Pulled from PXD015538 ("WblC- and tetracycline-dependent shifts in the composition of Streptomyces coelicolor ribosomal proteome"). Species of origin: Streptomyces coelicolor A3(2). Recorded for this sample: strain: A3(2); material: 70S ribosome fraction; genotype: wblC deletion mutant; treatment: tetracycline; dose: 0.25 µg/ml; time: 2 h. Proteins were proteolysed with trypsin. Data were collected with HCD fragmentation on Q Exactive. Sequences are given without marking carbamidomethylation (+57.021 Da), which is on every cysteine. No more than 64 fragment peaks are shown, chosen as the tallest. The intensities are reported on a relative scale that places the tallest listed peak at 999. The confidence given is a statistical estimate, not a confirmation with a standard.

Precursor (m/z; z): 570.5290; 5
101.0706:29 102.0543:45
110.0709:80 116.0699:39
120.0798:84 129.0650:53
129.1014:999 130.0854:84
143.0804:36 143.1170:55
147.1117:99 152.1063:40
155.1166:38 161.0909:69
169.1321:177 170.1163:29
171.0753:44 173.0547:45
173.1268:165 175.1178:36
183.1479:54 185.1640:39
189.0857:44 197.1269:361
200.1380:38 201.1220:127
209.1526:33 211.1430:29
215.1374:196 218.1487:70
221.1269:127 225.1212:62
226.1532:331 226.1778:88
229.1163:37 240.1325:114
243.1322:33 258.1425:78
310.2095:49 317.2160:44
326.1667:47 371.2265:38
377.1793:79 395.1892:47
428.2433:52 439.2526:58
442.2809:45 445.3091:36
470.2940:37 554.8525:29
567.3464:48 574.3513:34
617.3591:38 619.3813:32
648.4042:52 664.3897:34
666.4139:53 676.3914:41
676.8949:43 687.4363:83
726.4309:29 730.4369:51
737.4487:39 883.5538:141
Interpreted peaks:
y1 +K: 147.1117
y2 +A: 218.1487
y3 +V: 317.2160
y4 +K: 445.3091
y5 +E: 574.3513
y6 +L: 687.4363
y8 +PV: 883.5538
y8++: 442.2809
y10++ +PK: 554.8525
y13++ +DGA: 676.3914
b2 +EL: 243.1322
y1-H2O: 129.1014
y1-NH3: 130.0854
y2-H2O: 200.1380
y2-NH3: 201.1220
b2-H2O: 225.1212
b3-H2O: 326.1667
a1: 102.0543
a2: 215.1374
int. SLG-H2O: 240.1325
int. SLG: 258.1425
int. PVL: 310.2095
int. LKE: 371.2265
int. PVLE: 439.2526
int. VLEK: 470.2940
int. PVLEK: 567.3464
int. PVLEKV: 666.4139
y13++ iso1: 676.8949
Proposed peptide: ELTSLGLKEAKDLVDGAPKPVLEKVAK 90%
Monoisotopic mass: 2847.6321 Da
Share of listed intensity explained: 51%
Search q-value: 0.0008
Protein match: Large ribosomal subunit protein bL12 (rplL, P41102)
Organism: Streptomyces coelicolor